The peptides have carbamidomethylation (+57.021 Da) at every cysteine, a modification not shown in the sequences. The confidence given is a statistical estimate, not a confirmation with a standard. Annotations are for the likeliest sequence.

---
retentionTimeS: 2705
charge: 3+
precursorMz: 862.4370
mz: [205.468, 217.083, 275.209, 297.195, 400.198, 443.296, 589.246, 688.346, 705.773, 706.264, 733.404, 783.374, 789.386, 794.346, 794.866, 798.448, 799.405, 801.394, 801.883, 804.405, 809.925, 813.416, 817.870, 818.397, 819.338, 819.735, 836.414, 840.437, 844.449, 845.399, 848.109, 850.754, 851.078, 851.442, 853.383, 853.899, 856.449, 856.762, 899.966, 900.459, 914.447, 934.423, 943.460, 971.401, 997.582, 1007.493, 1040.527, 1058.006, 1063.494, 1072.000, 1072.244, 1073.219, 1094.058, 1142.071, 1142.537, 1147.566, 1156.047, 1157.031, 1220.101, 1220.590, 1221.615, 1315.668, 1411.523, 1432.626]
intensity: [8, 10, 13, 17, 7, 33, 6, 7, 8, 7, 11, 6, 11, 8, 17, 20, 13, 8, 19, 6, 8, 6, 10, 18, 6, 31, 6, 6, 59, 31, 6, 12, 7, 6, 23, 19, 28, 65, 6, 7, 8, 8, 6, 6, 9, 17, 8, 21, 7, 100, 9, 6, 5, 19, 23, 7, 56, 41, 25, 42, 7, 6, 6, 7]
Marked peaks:
y2 275.21
y4 443.30
y9 997.58
b3 400.20
b12 1432.63
b13(2+) 794.87
b16(2+) 943.46
b17(2+) 1007.49
b18(2+) 1072.00
b20(2+) 1156.05
b21(2+) 1220.10
b18-NH3(2+) 1063.49
p-H2O(3+) 856.45
p-NH3(3+) 856.76
int PAK 297.20
Leading candidate: RNEEEESTSQIERPLSQEPAKK
Assignment confidence: 90%
Modifications: none | Chemical formula: C106H177N33O42 | Theoretical neutral mass: 2584.2729 Da | Protein's organism: Homo sapiens | Measured neutral mass: 2584.289 Da | Residues the ladder does not order: R1-E3, E4-E12, P14-S16, P19-A20

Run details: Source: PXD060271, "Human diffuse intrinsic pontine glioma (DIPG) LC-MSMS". This sample is of Homo sapiens origin. Cleaved with trypsin. Spectra were acquired by HCD fragmentation; the instrument was Q Exactive HF.